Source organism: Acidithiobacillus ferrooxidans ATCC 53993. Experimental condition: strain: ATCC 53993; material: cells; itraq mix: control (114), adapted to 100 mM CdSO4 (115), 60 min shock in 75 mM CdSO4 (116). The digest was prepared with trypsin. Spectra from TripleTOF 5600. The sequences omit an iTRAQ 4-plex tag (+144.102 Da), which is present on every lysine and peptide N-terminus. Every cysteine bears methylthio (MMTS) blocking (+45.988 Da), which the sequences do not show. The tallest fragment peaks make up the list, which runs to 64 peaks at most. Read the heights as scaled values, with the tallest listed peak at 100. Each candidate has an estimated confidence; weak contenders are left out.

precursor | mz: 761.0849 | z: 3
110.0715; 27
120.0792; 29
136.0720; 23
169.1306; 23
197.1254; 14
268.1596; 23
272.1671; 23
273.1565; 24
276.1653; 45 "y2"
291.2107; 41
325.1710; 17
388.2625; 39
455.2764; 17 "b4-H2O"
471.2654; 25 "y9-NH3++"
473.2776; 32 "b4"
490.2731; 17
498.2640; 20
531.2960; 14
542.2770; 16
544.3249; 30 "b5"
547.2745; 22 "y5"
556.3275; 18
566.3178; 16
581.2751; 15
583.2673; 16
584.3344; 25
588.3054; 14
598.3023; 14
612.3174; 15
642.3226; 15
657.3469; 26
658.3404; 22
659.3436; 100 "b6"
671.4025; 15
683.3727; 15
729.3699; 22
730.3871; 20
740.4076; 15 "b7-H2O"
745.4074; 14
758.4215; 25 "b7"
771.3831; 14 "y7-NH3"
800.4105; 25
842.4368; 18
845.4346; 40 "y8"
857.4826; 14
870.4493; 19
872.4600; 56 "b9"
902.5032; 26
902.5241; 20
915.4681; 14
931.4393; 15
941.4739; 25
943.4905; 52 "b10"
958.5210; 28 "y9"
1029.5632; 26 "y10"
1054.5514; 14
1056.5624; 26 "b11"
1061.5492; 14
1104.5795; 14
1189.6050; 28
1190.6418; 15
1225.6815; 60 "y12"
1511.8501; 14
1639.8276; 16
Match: TGGLADVGGALPVALGQLGVDTR
Certainty: near certain
Could also be: none in contention
PTMs: only the fixed ones
Calculated mass: 2280.2559 Da
Precursor error: -10.1 ppm
Cleavages seen: 12 of 22
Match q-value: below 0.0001
Protein match: Glycogen synthase (glgA, A0A2W1KN69)
Protein positions: 17-39
Observed mass: 2280.233 Da